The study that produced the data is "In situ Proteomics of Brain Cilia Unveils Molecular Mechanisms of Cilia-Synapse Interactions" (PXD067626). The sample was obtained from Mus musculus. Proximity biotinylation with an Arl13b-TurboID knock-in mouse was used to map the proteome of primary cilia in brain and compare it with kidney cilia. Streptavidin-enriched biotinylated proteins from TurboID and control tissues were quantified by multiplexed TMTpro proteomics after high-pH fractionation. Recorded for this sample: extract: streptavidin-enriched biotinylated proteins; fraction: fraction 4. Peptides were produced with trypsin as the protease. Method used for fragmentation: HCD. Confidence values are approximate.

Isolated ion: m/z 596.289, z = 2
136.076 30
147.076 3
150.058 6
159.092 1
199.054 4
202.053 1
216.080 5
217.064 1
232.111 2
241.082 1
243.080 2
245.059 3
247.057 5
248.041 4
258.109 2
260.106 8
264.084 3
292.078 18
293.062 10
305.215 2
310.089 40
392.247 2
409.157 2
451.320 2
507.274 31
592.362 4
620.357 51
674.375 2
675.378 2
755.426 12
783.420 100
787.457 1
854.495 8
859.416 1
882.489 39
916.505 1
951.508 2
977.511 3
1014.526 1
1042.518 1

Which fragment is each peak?
y1: 150.06
y2: 310.09
y3: 409.16
b1: 392.25
b2: 507.27
b3: 620.36
b4: 783.42
b5: 882.49
b6: 1042.52
y2-H2O: 292.08
a3: 592.36
a4: 755.43
a5: 854.50
a6: 1014.53
VC[+57.0215]-CO internal: 232.11
VC[+57.0215] internal: 260.11
imm. Y: 136.08
tag ion: 305.22

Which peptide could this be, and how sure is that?
[+304.2071]-SDIYVC[+57.0215]M
Estimated confidence: 0.99
Runners-up: none

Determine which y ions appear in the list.
y1, y2 and y3.